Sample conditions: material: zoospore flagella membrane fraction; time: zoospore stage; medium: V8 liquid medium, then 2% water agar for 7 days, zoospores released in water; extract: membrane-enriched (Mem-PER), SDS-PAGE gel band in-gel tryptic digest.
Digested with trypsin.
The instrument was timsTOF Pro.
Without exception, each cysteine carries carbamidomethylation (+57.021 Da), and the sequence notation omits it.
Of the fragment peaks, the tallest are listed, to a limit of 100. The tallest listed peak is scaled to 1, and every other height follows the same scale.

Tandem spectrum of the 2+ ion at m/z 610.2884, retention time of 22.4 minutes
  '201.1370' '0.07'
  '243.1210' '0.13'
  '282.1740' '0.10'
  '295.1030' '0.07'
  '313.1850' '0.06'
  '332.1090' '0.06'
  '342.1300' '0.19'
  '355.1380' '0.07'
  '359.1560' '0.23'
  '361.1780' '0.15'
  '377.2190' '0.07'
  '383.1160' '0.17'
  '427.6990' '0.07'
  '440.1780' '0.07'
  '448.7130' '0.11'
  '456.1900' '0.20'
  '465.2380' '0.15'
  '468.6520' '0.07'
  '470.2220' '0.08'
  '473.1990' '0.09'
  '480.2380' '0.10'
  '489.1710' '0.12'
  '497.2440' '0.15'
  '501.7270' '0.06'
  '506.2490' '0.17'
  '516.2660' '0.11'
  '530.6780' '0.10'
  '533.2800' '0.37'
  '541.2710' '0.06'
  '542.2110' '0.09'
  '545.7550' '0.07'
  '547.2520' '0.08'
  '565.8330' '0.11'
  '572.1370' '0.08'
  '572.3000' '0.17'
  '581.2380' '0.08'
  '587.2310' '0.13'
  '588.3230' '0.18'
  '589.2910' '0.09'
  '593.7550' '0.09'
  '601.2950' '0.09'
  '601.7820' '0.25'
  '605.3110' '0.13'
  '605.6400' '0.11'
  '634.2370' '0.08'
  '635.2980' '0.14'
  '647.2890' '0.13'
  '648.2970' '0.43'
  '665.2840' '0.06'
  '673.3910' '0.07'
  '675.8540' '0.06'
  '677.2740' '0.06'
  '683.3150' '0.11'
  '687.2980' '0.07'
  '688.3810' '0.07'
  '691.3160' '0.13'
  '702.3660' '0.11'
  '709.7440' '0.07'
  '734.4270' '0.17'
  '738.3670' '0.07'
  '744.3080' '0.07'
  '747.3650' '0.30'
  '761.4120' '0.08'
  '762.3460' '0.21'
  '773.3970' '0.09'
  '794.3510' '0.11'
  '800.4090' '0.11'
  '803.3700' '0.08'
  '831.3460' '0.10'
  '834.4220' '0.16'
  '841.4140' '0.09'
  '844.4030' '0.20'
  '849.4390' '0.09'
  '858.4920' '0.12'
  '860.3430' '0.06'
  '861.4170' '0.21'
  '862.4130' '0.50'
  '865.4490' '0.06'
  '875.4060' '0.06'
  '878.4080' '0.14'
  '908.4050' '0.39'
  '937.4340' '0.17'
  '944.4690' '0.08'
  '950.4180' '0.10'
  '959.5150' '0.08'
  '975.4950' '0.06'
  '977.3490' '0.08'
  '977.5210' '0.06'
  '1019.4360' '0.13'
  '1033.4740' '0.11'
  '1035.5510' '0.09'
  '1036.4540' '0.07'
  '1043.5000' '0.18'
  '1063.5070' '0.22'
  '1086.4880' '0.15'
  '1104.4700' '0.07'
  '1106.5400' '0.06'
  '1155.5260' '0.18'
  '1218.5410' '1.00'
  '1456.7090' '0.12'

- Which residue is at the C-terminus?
  Aspartate, written D.

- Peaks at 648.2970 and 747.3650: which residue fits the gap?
  The observed gap, 99.0680, agrees with the residue mass of valine (V), 99.0684.

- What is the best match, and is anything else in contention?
  VTGFQDVNPQD 0.98

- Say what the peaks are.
  y3-NH3: 342.1300
y3: 359.1560
y4: 473.1990
b5: 533.2800
b6: 648.2970
y6: 687.2980
b7: 747.3650
b8: 861.4170
y9: 1019.4360

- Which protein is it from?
  Peptidase C1A papain C-terminal domain-containing protein (L917_10703, W2KZW9), residues 223 to 233 (shared; other genes: 4).